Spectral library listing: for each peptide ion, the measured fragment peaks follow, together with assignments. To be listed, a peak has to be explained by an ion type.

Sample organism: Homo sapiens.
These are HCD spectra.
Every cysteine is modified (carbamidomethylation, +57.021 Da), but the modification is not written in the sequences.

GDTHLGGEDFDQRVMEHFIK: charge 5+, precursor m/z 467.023
  101.071 = 9 imm(Q)
  102.055 = 20 imm(E)
  104.053 = 3 imm(M)
  110.072 = 34 imm(H)
  120.081 = 100 imm(F)
  129.102 = 22 y1-H2O
  130.086 = 18 y1-NH3
  145.060 = 17 a2
  147.113 = 29 y1
  159.076 = 4 internal GE-CO
  171.112 = 3 internal LG
  173.055 = 14 b2
  187.071 = 6 internal GE
  211.118 = 2 internal TH-CO
  235.108 = 21 internal DF-CO
  239.114 = 30 internal TH
  251.150 = 3 internal HL
  260.198 = 14 y2
  263.101 = 8 internal DF
  267.108 = 3 internal EH
  272.665 = 8 y4^2+
  285.134 = 3 internal HF
  336.130 = 3 internal DTH-H2O
  352.198 = 13 internal THL
  354.141 = 7 internal DTH
  396.550 = 35 y9^3+
  407.268 = 15 y3
  411.161 = 3 b4
  434.891 = 9 y10^3+
  435.224 = 10 y10^3+ iso1
  483.916 = 23 y11^3+
  530.292 = 6 y8^2+
  544.323 = 11 y4
  563.253 = 2 b6-H2O
  565.273 = 2 y13^3+
  581.265 = 3 b6
  585.810 = 9 y9-NH3^2+
  594.320 = 34 y9^2+
  643.323 = 6 y10-NH3^2+
  651.838 = 39 y10^2+
  655.352 = 2 y5-H2O
  725.368 = 20 y11^2+
  773.875 = 3 y12-H2O^2+
  782.882 = 18 y12^2+
  804.403 = 2 y6
  875.915 = 6 y14^2+
  895.909 = 3 y15-NH3^2+
  903.470 = 3 y7
  904.415 = 9 y15^2+
Probability correct: 0.99